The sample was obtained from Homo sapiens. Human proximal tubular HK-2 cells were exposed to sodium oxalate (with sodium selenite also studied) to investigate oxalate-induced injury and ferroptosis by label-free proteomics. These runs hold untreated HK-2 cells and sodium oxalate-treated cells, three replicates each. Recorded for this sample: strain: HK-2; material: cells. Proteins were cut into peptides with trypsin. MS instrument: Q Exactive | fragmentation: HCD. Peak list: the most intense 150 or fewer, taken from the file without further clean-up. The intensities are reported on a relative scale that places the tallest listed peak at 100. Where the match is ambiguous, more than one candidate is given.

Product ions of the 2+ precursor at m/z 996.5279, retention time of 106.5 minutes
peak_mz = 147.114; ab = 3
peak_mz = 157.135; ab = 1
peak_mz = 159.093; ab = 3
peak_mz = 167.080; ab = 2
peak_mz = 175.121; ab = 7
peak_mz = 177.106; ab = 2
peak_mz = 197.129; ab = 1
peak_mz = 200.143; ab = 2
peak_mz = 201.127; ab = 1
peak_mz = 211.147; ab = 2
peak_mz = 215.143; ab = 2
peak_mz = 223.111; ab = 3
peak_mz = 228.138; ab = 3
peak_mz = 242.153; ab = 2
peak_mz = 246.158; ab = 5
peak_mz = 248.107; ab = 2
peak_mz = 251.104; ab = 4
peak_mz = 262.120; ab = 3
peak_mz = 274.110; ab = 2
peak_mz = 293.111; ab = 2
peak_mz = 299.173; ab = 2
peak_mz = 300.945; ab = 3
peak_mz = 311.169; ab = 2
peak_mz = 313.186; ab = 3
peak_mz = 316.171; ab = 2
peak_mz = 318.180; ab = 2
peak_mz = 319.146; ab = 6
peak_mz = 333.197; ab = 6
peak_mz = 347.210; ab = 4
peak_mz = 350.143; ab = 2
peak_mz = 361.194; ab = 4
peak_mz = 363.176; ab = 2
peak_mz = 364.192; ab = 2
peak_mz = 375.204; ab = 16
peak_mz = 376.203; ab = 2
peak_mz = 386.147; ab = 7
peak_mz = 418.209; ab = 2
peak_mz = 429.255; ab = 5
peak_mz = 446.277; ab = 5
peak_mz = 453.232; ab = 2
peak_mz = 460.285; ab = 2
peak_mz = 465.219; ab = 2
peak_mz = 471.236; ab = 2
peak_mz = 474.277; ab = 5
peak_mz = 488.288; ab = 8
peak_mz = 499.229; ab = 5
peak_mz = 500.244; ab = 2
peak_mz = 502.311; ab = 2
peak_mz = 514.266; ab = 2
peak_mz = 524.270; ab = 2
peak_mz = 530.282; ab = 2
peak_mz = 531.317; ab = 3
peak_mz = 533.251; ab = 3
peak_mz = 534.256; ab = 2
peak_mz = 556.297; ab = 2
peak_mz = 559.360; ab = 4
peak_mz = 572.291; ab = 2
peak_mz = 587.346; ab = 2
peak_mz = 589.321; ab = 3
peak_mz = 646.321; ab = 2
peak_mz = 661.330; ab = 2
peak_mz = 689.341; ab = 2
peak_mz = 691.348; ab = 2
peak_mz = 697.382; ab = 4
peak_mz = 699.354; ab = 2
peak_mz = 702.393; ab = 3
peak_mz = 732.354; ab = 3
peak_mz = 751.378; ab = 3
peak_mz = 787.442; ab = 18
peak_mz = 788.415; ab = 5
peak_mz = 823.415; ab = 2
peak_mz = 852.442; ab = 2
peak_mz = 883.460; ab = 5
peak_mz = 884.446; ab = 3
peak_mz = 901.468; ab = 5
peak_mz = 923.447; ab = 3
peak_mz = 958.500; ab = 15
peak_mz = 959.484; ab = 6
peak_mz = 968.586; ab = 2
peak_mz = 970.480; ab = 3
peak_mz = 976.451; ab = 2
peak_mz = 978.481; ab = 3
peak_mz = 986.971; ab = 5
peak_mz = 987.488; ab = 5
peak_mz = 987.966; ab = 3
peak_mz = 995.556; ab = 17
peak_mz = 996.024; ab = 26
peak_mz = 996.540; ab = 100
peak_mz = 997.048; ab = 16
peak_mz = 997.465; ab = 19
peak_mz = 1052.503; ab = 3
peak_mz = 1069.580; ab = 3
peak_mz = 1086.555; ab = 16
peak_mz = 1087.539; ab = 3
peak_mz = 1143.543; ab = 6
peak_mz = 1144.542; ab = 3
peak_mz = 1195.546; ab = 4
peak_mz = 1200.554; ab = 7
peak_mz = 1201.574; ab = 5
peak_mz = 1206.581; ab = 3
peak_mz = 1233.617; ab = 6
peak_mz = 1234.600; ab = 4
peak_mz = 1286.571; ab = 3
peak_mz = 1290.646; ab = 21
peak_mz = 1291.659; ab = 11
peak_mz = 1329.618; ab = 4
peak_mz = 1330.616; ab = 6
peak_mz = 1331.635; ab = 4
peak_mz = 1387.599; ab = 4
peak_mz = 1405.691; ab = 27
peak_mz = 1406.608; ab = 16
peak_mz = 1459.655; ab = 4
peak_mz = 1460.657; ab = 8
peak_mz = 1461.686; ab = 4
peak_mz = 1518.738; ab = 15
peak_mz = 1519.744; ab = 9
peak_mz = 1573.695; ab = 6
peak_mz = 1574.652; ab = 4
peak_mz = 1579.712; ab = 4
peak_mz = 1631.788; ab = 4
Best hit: VGGFLLDGFQGNPTTLEAR
Confidence: 99%
Next best: n/a
Modified residues: none; Elemental formula: C89H138N24O28; Mass error: +15.1 ppm; Matched intensity: 32%; Organism: Homo sapiens
Interpreted peaks:
y13: 1405.691
y12: 1290.646
y7: 787.442
y10: 1086.555
y3: 375.204
y9: 958.500
y14: 1518.738
y12 isotope: 1291.659
y14 isotope: 1519.744
y4: 488.288
y1: 175.121
y11: 1233.617
y8: 901.468
y8-H2O: 883.460
b5: 474.277
a5: 446.277
y2: 246.158
a6: 559.360
b4: 361.194
y8-NH3: 884.446
int(GGF): 262.120
b7: 702.393
y5: 589.321
y14-NH3 2+: 751.378
b6: 587.346
y9-NH3 2+: 471.236